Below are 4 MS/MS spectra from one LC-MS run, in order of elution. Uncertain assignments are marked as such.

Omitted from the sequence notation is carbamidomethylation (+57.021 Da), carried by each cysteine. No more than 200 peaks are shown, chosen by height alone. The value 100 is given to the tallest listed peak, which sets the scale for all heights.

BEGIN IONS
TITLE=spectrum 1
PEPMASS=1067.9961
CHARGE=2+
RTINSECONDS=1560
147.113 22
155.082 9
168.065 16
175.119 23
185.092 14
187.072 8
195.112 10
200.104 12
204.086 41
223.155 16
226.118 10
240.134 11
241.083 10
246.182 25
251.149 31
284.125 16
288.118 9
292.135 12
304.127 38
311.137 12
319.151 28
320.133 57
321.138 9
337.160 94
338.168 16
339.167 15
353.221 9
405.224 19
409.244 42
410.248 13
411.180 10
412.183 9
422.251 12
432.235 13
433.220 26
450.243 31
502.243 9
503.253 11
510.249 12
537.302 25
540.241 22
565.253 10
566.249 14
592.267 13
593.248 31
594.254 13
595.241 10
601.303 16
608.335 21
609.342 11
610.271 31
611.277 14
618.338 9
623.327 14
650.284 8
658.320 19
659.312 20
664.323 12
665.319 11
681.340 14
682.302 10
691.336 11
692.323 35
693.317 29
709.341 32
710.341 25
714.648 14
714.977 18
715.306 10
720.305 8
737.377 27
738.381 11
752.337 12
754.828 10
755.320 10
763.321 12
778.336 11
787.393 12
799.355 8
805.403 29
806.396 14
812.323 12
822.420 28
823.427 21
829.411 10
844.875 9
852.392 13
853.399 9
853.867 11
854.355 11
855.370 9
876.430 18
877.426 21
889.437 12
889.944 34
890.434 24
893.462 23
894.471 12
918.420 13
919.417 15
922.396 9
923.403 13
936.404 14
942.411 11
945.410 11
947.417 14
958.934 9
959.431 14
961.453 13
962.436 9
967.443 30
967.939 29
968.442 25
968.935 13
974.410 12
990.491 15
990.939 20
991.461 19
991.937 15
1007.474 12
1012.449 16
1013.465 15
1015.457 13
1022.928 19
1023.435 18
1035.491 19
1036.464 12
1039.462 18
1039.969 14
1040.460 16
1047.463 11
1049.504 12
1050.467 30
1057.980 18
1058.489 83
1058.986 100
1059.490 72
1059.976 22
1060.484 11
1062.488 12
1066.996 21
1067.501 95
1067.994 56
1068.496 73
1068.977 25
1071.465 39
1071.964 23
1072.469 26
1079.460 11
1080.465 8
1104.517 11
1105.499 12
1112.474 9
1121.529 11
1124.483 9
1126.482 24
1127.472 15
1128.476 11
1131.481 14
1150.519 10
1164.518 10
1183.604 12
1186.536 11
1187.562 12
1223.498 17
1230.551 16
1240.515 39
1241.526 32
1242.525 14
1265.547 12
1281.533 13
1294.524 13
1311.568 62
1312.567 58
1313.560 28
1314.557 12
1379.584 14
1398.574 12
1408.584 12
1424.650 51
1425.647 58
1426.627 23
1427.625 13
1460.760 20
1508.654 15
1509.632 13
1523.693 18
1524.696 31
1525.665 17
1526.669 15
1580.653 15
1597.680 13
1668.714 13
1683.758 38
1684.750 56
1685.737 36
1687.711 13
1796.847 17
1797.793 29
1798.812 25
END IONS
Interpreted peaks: 147.113 (y1); 246.182 (y2); 409.244 (y3); 537.302 (y4); 608.335 (y5); 737.377 (y6); 852.392 (y7); 1012.449 (y8); 1126.482 (y9); 1240.515 (y10); 1311.568 (y11); 1424.650 (y12); 1523.693 (y13); 1683.758 (y14); 1796.847 (y15); 967.443 (y16^2); 200.104 (b2); 337.160 (b3); 450.243 (b4); 610.271 (b5); 709.341 (b6); 822.420 (b7); 893.462 (b8); 1121.529 (b10); 1525.665 (b13); 763.321 (b13^2); 1223.498 (y10-17); 1294.524 (y11-17); 958.934 (y16-17^2); 319.151 (b3-18); 320.133 (b3-17); 432.235 (b4-18); 433.220 (b4-17); 592.267 (b5-18); 593.248 (b5-17); 691.336 (b6-18); 692.323 (b6-17); 805.403 (b7-17); 876.430 (b8-17); 990.491 (b9-17); 1104.517 (b10-17); 1379.584 (b12-17); 1508.654 (b13-17); 754.828 (b13-17^2); 853.867 (b15-18^2); 854.355 (b15-17^2); 422.251 (a4); 1057.980 (precursor-18^2); 1058.489 (precursor-17^2); 1066.996 (precursor^2); 223.155 (int(HL-28)); 251.149 (int(HL)); 411.180 (int(HLC)); 510.249 (int(HLCV)); 321.138 (b3-17+i); 410.248 (y3+i); 594.254 (b5-17+i); 609.342 (y5+i); 611.277 (b5+i); 710.341 (b6+i); 738.381 (y6+i); 823.427 (b7+i); 853.399 (y7+i); 877.426 (b8-17+i); 894.471 (b8+i); 959.431 (y16-17^2+i); 967.939 (y16^2+i); 968.442 (y16^2+2i); 968.935 (y16^2+3i); 1058.986 (precursor-17^2+i); 1059.490 (precursor-17^2+2i); 1067.501 (precursor^2+i); 1067.994 (precursor^2+2i); 1068.496 (precursor^2+3i); 1241.526 (y10+i); 1242.525 (y10+2i); 1312.567 (y11+i); 1313.560 (y11+2i); 1314.557 (y11+3i); 1425.647 (y12+i); 1524.696 (y13+i); 1526.669 (b13+i); 1684.750 (y14+i)
Peptide: QAHLCVLANNCDEAQYVK isolated at M+2
Match confidence: 99%
Other possibilities: none
Explained intensity: 57% | Cleavages seen: 16 of 17

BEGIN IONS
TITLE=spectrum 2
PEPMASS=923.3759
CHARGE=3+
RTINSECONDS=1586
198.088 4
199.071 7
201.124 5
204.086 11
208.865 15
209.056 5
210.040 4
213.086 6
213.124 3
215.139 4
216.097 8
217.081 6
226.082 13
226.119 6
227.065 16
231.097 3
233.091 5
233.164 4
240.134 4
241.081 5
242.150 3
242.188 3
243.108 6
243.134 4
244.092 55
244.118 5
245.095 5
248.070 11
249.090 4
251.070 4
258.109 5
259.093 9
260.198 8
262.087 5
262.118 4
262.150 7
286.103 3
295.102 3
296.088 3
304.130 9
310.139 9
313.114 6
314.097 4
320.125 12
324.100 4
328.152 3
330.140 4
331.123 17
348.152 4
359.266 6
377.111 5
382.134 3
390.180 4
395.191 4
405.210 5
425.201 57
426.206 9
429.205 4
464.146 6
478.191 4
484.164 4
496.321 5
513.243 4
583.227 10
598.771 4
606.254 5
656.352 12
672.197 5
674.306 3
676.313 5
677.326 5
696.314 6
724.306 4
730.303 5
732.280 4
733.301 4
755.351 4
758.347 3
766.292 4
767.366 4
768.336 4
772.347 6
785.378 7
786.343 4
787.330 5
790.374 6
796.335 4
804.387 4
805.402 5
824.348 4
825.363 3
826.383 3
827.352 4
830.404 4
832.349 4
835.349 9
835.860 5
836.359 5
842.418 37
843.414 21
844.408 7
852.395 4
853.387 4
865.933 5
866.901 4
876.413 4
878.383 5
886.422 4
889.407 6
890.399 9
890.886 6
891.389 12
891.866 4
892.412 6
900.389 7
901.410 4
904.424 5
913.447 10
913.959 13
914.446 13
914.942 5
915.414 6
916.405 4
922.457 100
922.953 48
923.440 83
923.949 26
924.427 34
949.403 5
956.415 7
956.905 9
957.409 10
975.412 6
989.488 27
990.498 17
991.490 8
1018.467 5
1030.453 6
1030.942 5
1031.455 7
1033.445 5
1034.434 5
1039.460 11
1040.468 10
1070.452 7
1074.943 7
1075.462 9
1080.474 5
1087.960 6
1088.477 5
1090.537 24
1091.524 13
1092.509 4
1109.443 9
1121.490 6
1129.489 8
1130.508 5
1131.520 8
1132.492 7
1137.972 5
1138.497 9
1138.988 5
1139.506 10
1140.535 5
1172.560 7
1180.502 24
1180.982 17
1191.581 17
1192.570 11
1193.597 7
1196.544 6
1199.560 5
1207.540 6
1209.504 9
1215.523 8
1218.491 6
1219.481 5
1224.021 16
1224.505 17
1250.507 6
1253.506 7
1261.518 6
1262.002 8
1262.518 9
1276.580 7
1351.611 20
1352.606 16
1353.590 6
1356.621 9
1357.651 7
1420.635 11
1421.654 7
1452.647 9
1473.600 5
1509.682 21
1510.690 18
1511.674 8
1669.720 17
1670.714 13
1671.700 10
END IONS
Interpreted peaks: 260.198 (y2); 359.266 (y3); 496.321 (y4); 656.352 (y5); 842.418 (y7); 989.488 (y8); 1090.537 (y9); 1191.581 (y10); 1351.611 (y11); 676.313 (y11^2); 1452.647 (y12); 1509.682 (y13); 755.351 (y13^2); 1669.720 (y14); 835.349 (y14^2); 956.905 (y16^2); 1030.453 (y17^2); 1087.960 (y18^2); 1218.491 (y20^2); 1262.002 (y21^2); 244.092 (b2); 331.123 (b3); 242.188 (y2-18); 890.886 (y15-17^2); 1253.506 (y21-17^2); 226.082 (b2-18); 227.065 (b2-17); 313.114 (b3-18); 314.097 (b3-17); 216.097 (a2); 377.111 (int(CTD)); 464.146 (int(SCTD)); 484.164 (int(GECH)); 245.095 (b2+i); 843.414 (y7+i); 891.389 (y15-17^2+i); 957.409 (y16^2+i); 990.498 (y8+i); 1352.606 (y11+i); 1510.690 (y13+i); 1670.714 (y14+i)
Peptide: DQSCTDFN[Deamidated]QCGTCTTFGECHVIK isolated at M+2
Match confidence: 45%
Other possibilities: DQSCTDFNQCGTCTTFGECHVIK isolated at M+3, 35%; DQSCTDFNQ[Deamidated]CGTCTTFGECHVIK isolated at M+2, 10%
The 1 Da shift has two readings: isotope or deamidation.

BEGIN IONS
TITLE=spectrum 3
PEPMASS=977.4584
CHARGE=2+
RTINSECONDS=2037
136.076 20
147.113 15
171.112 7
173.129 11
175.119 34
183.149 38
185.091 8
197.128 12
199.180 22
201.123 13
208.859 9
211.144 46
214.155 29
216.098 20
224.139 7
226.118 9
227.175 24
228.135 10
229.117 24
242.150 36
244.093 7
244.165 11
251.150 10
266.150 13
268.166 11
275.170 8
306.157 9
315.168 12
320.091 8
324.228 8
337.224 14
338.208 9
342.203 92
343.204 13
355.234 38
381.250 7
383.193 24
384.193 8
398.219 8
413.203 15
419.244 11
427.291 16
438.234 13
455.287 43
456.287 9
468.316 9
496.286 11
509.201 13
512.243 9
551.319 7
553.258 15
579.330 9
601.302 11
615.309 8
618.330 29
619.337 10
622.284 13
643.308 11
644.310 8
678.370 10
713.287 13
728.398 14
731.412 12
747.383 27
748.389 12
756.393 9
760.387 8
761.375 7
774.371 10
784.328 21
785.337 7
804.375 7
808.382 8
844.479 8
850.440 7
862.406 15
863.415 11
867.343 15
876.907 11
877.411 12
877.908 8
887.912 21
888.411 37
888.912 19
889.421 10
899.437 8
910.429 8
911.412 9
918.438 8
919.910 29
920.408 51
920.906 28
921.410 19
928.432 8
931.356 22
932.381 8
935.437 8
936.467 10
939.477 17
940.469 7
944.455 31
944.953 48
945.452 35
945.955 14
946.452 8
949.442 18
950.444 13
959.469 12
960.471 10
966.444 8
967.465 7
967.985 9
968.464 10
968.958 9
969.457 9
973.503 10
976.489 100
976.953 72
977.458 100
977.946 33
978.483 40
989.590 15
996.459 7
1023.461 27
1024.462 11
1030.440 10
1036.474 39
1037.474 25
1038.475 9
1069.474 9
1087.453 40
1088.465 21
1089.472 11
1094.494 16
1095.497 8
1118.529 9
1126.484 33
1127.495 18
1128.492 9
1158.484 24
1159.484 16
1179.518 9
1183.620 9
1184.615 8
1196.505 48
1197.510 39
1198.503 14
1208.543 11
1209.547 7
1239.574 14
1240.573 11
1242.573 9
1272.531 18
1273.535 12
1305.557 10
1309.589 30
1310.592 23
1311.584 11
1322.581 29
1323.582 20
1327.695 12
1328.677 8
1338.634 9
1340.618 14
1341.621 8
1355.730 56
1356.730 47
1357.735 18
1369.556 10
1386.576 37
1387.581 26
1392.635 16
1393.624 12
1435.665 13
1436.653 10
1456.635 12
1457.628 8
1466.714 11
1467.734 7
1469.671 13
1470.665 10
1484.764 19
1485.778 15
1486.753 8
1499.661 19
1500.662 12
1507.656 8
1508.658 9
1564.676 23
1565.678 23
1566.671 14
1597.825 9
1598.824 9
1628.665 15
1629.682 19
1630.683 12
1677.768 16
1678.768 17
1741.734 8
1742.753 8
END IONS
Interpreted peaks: 175.119 (y1); 306.157 (y2); 419.244 (y3); 747.383 (y6); 862.406 (y7); 949.442 (y8); 1036.474 (y9); 1196.505 (y10); 1309.589 (y11); 1456.635 (y12); 1628.665 (y14); 919.910 (y16^2); 211.144 (b2); 324.228 (b3); 381.250 (b4); 643.308 (b6); 756.393 (b7); 1392.635 (y12-64); 1507.656 (y13-64); 1564.676 (y14-64); 1677.768 (y15-64); 887.912 (y16-64^2); 183.149 (a2); 728.398 (a7); 944.455 (precursor-64^2); 268.166 (int(PLG)); 320.091 (int(GDM[Oxidation])); 383.193 (int(PLGD)); 384.193 (int(PLGD)+i); 644.310 (b6+i); 748.389 (y6+i); 863.415 (y7+i); 888.411 (y16-64^2+i); 888.912 (y16-64^2+2i); 889.421 (y16-64^2+3i); 920.408 (y16^2+i); 920.906 (y16^2+2i); 921.410 (y16^2+3i); 944.953 (precursor-64^2+i); 945.452 (precursor-64^2+2i); 945.955 (precursor-64^2+3i); 950.444 (y8+i); 1037.474 (y9+i); 1038.475 (y9+2i); 1197.510 (y10+i); 1198.503 (y10+2i); 1310.592 (y11+i); 1311.584 (y11+2i); 1457.628 (y12+i); 1508.658 (y13-64+i); 1565.678 (y14-64+i); 1566.671 (y14-64+2i); 1629.682 (y14+i); 1630.683 (y14+2i); 1678.768 (y15-64+i)
Peptide: LPLGDM[Oxidation]LCSSDEAQLMR isolated at M+2
Match confidence: 99%
Other possibilities: none
Explained intensity: 32% | Cleavages seen: 14 of 16

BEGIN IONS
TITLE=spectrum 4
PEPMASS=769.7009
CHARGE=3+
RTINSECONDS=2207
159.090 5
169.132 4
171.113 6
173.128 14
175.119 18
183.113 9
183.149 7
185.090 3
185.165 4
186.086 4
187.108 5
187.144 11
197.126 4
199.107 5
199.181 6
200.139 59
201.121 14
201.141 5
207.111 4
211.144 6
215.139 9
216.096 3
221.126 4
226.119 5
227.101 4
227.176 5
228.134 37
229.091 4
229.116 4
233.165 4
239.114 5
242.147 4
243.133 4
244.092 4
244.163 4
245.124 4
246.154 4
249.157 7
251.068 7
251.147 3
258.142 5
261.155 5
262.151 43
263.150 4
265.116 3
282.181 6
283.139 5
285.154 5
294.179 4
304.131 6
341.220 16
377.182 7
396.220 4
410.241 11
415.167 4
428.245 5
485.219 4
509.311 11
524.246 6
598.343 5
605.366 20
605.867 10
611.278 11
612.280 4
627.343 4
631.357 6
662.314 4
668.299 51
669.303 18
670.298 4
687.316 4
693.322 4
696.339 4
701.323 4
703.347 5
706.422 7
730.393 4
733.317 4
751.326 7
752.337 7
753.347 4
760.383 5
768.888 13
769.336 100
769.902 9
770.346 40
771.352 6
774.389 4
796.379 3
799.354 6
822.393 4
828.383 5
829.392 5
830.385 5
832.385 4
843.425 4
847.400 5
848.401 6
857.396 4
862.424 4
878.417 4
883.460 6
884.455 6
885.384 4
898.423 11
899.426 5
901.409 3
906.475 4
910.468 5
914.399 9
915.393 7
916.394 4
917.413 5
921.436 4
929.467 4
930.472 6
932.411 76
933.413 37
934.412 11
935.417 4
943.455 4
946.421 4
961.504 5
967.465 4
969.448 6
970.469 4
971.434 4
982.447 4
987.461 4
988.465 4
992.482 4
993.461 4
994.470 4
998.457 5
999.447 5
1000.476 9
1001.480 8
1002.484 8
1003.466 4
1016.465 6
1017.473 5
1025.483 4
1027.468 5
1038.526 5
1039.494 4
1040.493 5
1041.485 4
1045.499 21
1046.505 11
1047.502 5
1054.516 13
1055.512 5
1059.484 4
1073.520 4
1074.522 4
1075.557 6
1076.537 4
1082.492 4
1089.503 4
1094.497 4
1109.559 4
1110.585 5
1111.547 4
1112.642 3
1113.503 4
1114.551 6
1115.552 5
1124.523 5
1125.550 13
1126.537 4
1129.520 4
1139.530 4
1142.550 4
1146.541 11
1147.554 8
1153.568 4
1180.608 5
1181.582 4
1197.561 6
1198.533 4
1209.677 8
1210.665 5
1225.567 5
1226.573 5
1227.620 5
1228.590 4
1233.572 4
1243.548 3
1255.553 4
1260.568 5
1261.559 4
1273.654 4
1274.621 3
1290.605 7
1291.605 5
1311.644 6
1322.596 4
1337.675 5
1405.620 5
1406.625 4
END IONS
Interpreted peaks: 175.119 (y1); 262.151 (y2); 377.182 (y3); 524.246 (y4); 611.278 (y5); 668.299 (y6); 932.411 (y8); 1045.499 (y9); 1146.541 (y10); 1233.572 (y11); 1290.605 (y12); 1405.620 (y13); 228.134 (b2); 341.220 (b3); 428.245 (b4); 1073.520 (b11); 245.124 (y2-17); 914.399 (y8-18); 1129.520 (y10-17); 410.241 (b4-18); 509.311 (b5-18); 883.460 (b9-18); 200.139 (a2); 171.113 (int(VA)); 173.128 (int(LS-28)); 183.113 (int(LS-18)); 187.108 (int(SV)); 187.144 (int(TL-28)); 199.181 (int(IL-28)); 201.121 (int(LS)); 215.139 (int(TL)); 227.176 (int(IL)); 265.116 (int(YT)); 201.141 (a2+i); 612.280 (y5+i); 669.303 (y6+i); 933.413 (y8+i); 934.412 (y8+2i); 935.417 (y8+3i); 1046.505 (y9+i); 1047.502 (y9+2i); 1074.522 (b11+i); 1147.554 (y10+i); 1291.605 (y12+i); 1406.625 (y13+i)
Peptide: NILSVASSEDGSTLYTGSFDSR isolated at M+1
Match confidence: 99%
Other possibilities: none
Explained intensity: 41% | Cleavages seen: 15 of 21

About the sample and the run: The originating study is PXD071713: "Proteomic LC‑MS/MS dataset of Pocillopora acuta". The biological source of the sample is Pocillopora acuta. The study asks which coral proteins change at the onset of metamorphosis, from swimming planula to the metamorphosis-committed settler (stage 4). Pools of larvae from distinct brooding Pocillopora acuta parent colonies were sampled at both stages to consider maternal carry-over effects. Recorded for this sample: material: whole larvae (pool of 10); time: stage 4 settler. Digestion: trypsin. Mass spectrometer: Q Exactive HF. Fragmentation method: HCD.